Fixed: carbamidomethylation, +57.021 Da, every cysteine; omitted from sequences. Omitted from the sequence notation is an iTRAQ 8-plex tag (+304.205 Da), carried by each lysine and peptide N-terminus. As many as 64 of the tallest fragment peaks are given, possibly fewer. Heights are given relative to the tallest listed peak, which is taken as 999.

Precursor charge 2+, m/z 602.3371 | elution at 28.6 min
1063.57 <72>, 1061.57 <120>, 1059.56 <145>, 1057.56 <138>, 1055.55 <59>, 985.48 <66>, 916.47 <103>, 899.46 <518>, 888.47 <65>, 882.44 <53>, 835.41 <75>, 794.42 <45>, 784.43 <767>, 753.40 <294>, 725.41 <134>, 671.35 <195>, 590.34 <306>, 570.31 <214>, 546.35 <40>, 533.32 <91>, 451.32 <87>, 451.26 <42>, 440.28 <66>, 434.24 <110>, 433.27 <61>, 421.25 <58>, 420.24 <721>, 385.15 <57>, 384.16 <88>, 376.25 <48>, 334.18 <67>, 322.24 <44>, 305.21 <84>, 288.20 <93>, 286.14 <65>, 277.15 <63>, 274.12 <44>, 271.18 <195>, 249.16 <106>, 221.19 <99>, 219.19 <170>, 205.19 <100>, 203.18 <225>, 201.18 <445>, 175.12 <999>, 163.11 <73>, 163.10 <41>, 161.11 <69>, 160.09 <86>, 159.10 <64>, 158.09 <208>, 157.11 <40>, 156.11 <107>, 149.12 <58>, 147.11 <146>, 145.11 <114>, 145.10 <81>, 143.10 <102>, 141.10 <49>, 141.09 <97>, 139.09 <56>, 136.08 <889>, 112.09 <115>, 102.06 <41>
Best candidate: DIGYYLR - 95%
Calculated mass: 1202.6602 Da | Intensity explained: 56% | Cleavages seen: 6 of 6 | Stretches of unproven order: none
Fragment matches: 175.12 = y1, 288.20 = y2, 451.26 = y3, 671.35 = y5, 784.43 = y6, 420.24 = b1, 533.32 = b2, 590.34 = b3, 753.40 = b4, 916.47 = b5, 157.11 = y1-H2O, 158.09 = y1-NH3, 271.18 = y2-NH3, 434.24 = y3-NH3, 725.41 = a4, 888.47 = a5, 249.16 = int YL-CO, 277.15 = int YL, 334.18 = int IGY, 384.16 = int GYY, 112.09 = imm(R-NH3), 136.08 = imm(Y)

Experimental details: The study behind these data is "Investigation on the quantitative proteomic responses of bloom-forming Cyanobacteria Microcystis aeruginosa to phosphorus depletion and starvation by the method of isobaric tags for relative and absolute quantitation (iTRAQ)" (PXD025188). The material is from Microcystis aeruginosa. Conditions of this sample: strain: FACHB-905; material: cells; medium: BG-11 with varied phosphorus; time: 7 days; mixed conditions: phosphorus 5.4 mg/L (2 replicates), 0.054 mg/L (3 replicates), 0 mg/L (3 replicates); fraction: SCX fraction 5. Protease used: trypsin. The fragmentation method was HCD, and the measurements were made on Q Exactive HF.